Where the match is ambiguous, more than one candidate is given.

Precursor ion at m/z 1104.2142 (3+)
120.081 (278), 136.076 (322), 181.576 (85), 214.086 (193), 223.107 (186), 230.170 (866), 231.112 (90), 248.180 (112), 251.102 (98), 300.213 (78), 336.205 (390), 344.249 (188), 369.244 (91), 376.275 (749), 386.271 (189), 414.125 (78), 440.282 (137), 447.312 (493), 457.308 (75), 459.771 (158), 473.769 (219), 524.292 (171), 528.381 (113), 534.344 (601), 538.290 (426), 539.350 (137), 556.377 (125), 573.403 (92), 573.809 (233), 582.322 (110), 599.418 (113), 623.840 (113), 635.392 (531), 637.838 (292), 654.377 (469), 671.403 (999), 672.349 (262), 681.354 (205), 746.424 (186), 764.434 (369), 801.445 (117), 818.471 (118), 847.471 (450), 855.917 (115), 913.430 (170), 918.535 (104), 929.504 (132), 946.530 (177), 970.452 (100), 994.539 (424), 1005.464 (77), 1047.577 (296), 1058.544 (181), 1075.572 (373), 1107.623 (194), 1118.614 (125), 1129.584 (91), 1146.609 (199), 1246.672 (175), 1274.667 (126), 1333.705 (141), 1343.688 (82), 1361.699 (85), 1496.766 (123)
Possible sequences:
1. (+229.16)-RAVDFQEAQSYADDNSLLFM(+15.99)ETSAK(+229.16) [99%]
Modified residues: a TMT 6/10/11-plex tag on the N-terminus, oxidation on M20 and a TMT 6/10/11-plex tag on K25; Elemental formula: C138[13C]8H226N34[15N]2O49S; Error: -0.6 ppm; Matched intensity: 88%; Bond coverage: 19 of 24; Measured neutral mass: 3309.621 Da; Residues the ladder does not order: Y11-D13, S16-L18, F19-M20
Marked peaks: y1 = 376.275 | y2 = 447.312 | y3 = 534.344 | y4 = 635.392 | y5 = 764.434 | y7 = 1058.544 | b1 = 386.271 | b2 = 457.308 | b3 = 556.377 | b4 = 671.403 | b4²⁺ = 336.205 | b5 = 818.471 | b6 = 946.530 | b6²⁺ = 473.769 | b7 = 1075.572 | b7²⁺ = 538.290 | b8 = 1146.609 | b8²⁺ = 573.809 | b9 = 1274.667 | b9²⁺ = 637.838 | b10 = 1361.699 | b10²⁺ = 681.354 | b13²⁺ = 855.917 | b14²⁺ = 913.430 | b15²⁺ = 970.452 | y5-H2O = 746.424 | y6-CH4SO = 847.471 | y7-CH4SO = 994.539 | y8-CH4SO = 1107.623 | b2-NH3 = 440.282 | b3-NH3 = 539.350 | b4-NH3 = 654.377 | b5-NH3 = 801.445 | b6-NH3 = 929.504 | b8-NH3 = 1129.584 | b10-H2O = 1343.688 | b10-H2O²⁺ = 672.349 | b16-NH3²⁺ = 1005.464 | a3 = 528.381 | a6 = 918.535 | a7 = 1047.577 | a8 = 1118.614 | a9 = 1246.672 | a10 = 1333.705 | internal-SY-CO = 223.107 | internal-SY = 251.102 | F immonium = 120.081 | Y immonium = 136.076 | whole tag = 230.170

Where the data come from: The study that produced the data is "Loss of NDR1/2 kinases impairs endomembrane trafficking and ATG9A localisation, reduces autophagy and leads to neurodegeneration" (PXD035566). The sample was prepared from Mus musculus. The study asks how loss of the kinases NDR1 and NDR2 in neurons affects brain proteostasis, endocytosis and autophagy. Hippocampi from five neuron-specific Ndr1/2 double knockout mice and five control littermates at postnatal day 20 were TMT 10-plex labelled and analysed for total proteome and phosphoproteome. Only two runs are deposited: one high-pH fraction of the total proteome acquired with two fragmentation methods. Proteins were digested with trypsin. Instrument used: Orbitrap Eclipse. Fragmentation used: HCD.